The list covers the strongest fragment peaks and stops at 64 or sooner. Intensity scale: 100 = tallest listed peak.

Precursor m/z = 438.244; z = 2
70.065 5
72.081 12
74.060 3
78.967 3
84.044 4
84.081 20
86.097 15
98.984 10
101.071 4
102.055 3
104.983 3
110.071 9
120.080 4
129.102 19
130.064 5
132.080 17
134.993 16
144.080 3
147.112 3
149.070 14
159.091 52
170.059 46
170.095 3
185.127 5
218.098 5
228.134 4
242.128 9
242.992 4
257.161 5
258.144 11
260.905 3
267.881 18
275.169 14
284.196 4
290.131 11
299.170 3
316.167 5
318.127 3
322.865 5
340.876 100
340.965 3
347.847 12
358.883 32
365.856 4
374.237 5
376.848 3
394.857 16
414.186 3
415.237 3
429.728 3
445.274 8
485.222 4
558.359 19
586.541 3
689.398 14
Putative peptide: WMLAVQK
Match probability: 0.99
Calculated monoisotopic mass: 874.4735 Da | Cleavages seen: 6 of 6 | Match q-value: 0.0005 | Order not shown by the fragments: none
Fragment matches:
  72.08 Imm-V
  84.04 Imm-Q-NH3
  84.08 Imm-K-NH3
  86.10 Imm-L/I
  101.07 Imm-Q
  129.10 y(1)-H2O
  147.11 y(1)
  159.09 Imm-W
  257.16 y(2)-H2O
  258.14 y(2)-NH3
  275.17 y(2)
  284.20 LAV internal
  290.13 a(2)
  299.17 AVQ internal
  316.17 MLA internal
  318.13 b(2)
  374.24 y(3)
  415.24 MLAV internal
  429.73 parent-NH3++
  445.27 y(4)
  558.36 y(5)
  689.40 y(6)

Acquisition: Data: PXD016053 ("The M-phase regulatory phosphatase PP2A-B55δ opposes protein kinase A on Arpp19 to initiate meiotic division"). In terms of species, the sample is from Xenopus laevis. Enzyme: trypsin. Data were collected on Q Exactive Plus.